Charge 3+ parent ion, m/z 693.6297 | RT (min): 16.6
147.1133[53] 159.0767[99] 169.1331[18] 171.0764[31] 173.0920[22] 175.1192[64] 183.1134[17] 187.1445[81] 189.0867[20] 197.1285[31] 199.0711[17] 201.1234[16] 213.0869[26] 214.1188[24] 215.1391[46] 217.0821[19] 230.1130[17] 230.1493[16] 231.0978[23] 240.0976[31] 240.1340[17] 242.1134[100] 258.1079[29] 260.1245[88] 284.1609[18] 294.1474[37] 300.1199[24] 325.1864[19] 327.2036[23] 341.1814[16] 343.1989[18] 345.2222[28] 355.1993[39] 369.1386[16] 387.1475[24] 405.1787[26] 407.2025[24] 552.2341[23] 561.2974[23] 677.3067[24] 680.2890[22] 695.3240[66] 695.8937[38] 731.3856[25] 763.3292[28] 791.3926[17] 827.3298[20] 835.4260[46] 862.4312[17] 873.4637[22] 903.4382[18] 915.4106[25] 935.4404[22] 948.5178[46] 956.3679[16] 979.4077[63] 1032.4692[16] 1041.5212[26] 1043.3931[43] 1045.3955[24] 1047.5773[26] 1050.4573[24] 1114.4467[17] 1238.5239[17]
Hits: {"SATLSSTESTASEM(+15.99)QEEM(+15.99)K": 0.99}
Modifications: oxidation on M14 and oxidation on M18
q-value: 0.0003
Protein: A-kinase anchor protein 12 (AKAP12, Q02952)
Location: 640-658
Organism: Homo sapiens
Assigned peaks:
y1: 147.1133
y2: 294.1474
y4: 552.2341
y5: 680.2890
y6: 827.3298
y7: 956.3679
y8: 1043.3931
y9: 1114.4467
b2: 159.0767
b3: 260.1245
y2-CH4SO: 230.1493
y3-H2O: 405.1787
y6-CH4SO: 763.3292
y8-CH4SO: 979.4077
y11-CH4SO: 1238.5239
b3-H2O: 242.1134
b4-H2O: 355.1993

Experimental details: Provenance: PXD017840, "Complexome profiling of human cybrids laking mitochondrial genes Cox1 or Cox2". Sample organism: Homo sapiens. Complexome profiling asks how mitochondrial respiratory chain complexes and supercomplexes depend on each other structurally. The sample: run type: fraction series; strain: 143B osteosarcoma-derived cybrid; genotype: lacking mitochondrial MT-CO2 (Cox2); extract: blue-native gel slice, in-gel tryptic digest; fraction: 31. Digest: trypsin. Mass spectrometer: Q Exactive. Fragmentation method: HCD.